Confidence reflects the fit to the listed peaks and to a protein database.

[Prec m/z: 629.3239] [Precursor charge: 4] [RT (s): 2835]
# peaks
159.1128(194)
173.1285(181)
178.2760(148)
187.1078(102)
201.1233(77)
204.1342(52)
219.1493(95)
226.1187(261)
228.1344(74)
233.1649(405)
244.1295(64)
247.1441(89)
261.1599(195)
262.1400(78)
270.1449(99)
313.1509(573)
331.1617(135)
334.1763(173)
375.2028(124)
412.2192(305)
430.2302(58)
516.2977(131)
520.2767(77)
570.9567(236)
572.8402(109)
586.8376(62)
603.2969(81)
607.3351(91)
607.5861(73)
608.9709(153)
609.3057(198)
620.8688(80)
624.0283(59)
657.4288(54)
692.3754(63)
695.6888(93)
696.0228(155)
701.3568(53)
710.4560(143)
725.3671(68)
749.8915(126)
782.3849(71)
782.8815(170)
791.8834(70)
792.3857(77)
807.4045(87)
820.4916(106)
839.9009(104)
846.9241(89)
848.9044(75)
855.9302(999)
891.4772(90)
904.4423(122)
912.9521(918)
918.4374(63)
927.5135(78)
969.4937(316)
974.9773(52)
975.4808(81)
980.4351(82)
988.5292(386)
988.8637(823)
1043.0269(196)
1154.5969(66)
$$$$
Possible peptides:
  [Carbamyl]-SISVFINPDDVTRPHFRIDDK, high
Mods: carbamylation on the N-terminus | Explained intensity: 65% | Bonds covered: 10 of 20 | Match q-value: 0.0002 | Neutral mass: 2513.266 Da | Order not shown by the fragments: S1-I2, V11-D19, D20-K21
Fragment annotation:
int SV-CO: 159.1128
int IS-CO: 173.1285
int SV: 187.1078
int IS: 201.1233
int VF-CO: 219.1493
b2-H2O: 226.1187
int IN: 228.1344
int FI-CO: 233.1649
b2: 244.1295
int VF: 247.1441
int FI: 261.1599
y2: 262.1400
b3-H2O: 313.1509
b3: 331.1617
int SVF: 334.1763
int FIN: 375.2028
b4-H2O: 412.2192
b4: 430.2302
y14+++: 570.9567
y15+++: 608.9709
y15+++ isotope: 609.3057
y11++: 692.3754
y17+++: 695.6888
y17+++ isotope: 696.0228
y12++: 749.8915
y13++: 807.4045
y14-H2O++: 846.9241
y14++: 855.9302
y15-NH3++: 904.4423
y15++: 912.9521
y16++: 969.4937
y17++: 1043.0269

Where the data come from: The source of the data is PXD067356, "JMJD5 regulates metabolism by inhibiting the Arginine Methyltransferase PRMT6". The study covers Homo sapiens and Mus musculus. The sample: genotype: JMJD5 wild type. Proteolysis: trypsin. Spectra were recorded on Orbitrap Fusion Lumos using HCD fragmentation.